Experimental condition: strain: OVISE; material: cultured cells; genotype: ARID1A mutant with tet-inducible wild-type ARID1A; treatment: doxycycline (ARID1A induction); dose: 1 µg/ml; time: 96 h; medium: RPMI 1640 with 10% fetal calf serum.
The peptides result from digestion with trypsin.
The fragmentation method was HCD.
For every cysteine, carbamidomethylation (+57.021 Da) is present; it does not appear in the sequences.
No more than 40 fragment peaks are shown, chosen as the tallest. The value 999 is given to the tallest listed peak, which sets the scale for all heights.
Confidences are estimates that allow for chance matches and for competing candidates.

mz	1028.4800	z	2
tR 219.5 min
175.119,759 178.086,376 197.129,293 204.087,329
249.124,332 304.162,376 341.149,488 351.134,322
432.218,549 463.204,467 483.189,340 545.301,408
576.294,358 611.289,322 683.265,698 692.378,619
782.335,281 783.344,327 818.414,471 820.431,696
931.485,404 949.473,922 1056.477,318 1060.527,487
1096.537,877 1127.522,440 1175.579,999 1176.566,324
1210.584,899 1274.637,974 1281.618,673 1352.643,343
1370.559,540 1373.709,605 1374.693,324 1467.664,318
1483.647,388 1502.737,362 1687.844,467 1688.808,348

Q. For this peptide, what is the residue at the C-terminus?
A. Arginine, written R.

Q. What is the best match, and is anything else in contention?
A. [+42.0106]-YYGGAEVVDEIELLCQR
Posterior probability: 0.99

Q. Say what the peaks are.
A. 175.119: y1, 178.086: a1, 341.149: a2, 351.134: b2-H2O, 463.204: y3, 483.189: b4, 576.294: y4, 683.265: b6, 782.335: b7, 818.414: y6, 931.485: y7, 1060.527: y8, 1175.579: y9, 1274.637: y10, 1373.709: y11, 1502.737: y12, 1687.844: y15

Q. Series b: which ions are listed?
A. b4, b6 and b7.

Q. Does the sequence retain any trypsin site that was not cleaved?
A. None.

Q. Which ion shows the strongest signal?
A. m/z 1175.579, ion y9, the last 9 residues (DEIELLCQR), charge 1+.

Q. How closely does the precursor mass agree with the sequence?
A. With a calculated m/z of 1028.4882, the error comes to -8.0 ppm.